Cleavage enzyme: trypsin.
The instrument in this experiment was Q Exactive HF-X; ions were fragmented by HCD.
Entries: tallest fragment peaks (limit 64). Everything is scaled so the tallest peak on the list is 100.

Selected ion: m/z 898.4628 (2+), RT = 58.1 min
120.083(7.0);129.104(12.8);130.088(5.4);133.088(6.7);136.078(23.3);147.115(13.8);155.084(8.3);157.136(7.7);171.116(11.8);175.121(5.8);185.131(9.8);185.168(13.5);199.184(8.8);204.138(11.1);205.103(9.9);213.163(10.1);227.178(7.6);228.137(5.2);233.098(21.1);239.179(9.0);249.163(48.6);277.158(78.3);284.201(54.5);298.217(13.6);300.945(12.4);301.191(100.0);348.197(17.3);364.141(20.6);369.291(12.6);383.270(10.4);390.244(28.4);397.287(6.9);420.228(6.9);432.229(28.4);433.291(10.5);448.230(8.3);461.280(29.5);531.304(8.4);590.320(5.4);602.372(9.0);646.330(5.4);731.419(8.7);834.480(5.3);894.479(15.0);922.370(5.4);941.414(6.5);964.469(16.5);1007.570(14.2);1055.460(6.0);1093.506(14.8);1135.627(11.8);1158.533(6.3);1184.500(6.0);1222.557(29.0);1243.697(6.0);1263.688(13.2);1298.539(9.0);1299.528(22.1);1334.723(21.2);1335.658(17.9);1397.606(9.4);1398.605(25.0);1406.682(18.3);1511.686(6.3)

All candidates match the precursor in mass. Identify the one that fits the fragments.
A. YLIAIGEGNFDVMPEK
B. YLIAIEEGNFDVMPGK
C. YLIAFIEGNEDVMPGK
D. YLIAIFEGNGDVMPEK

(B)
Matched ions (b and y): 6 for A, 13 for B, 10 for C and 6 for D.

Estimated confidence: almost certain
Interpreted peaks: {"147.12": "y1+ +K", "204.14": "y2+ +G", "301.19": "y3+ +P", "432.23": "y4+ +M", "531.30": "y5+ +V", "646.33": "y6+ +D", "964.47": "y9+ +GNF", "1093.51": "y10+ +E", "1222.56": "y11+ +E", "1406.68": "y13+ +AI", "277.16": "b2+ +YL", "390.24": "b3+ +I", "461.28": "b4+ +A", "129.10": "y1-H2O+", "130.09": "y1-NH3+", "249.16": "a2+", "155.08": "int PG", "157.14": "int IA-CO", "185.13": "int IA", "199.18": "int LI-CO", "227.18": "int LI", "298.22": "int LIA", "120.08": "imm(F)", "136.08": "imm(Y)"}
Likely interfering peptide: TMMVAQQLYEGISLGR/2 at m/z 898.96, with y1+ 175.12, b2+ 233.10, b3+ 364.14, y6+ 602.37, y7+ 731.42, y8+ 894.48, y9+ 1007.57, y10+ 1135.63, y11+ 1263.69, y12+ 1334.72